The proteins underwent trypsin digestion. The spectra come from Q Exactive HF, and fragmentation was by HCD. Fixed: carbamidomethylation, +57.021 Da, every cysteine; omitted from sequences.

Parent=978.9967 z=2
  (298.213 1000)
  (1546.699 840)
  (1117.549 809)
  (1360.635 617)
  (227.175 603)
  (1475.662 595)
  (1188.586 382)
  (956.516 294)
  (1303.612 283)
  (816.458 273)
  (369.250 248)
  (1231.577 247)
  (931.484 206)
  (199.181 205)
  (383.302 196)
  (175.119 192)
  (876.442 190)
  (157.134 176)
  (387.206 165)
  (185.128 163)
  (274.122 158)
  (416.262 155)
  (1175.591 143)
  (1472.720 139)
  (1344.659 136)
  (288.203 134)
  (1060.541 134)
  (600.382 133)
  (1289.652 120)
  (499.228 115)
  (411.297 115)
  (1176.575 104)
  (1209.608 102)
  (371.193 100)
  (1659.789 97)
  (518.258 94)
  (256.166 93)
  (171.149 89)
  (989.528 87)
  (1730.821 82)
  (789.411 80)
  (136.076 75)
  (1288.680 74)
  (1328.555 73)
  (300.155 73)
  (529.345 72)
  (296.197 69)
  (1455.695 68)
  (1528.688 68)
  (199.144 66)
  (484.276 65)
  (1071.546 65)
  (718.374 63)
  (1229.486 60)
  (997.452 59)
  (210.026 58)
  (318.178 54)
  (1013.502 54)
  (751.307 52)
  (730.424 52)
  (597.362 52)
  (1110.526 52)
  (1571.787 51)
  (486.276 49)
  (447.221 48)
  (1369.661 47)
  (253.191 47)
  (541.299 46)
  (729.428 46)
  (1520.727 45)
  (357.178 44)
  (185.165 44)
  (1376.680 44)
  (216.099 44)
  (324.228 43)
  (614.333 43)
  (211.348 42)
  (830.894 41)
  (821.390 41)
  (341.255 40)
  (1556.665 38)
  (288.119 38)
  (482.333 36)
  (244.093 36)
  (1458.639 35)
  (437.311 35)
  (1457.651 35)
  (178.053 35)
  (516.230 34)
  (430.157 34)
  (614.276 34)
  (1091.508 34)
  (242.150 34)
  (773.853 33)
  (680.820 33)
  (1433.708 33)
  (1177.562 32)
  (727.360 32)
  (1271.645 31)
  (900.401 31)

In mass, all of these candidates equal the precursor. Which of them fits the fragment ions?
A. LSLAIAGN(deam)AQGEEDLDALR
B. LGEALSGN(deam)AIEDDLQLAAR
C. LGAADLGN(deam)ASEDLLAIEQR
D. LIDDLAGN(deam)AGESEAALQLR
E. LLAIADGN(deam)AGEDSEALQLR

Answer: E
Number of matched b and y ions: 2 for A, 4 for B, 4 for C, 7 for D and 23 for E.

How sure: 99%
Annotated peaks:
mz,ion
298.213,b3
1546.699,y15
1117.549,y10
1360.635,y13
227.175,b2
1475.662,y14
1188.586,y11
1303.612,y12
816.458,y7
369.250,int LAIA
931.484,y8
199.181,a2
383.302,a4
175.119,y1
157.134,int LA-CO
185.128,int LA
416.262,y3
288.203,y2
600.382,y5
411.297,b4
371.193,int AIAD
1659.789,y16
256.166,int AIA
1730.821,y17
300.155,int IAD
529.345,y4
1528.688,y15-H2O
597.362,b6
729.428,y6
357.178,int IADG
821.390,y16-H2O^2
288.119,int SEA
482.333,b5
244.093,int ADG
1458.639,y14-NH3
1457.651,y14-H2O
242.150,int LQ
773.853,y15^2
680.820,y13^2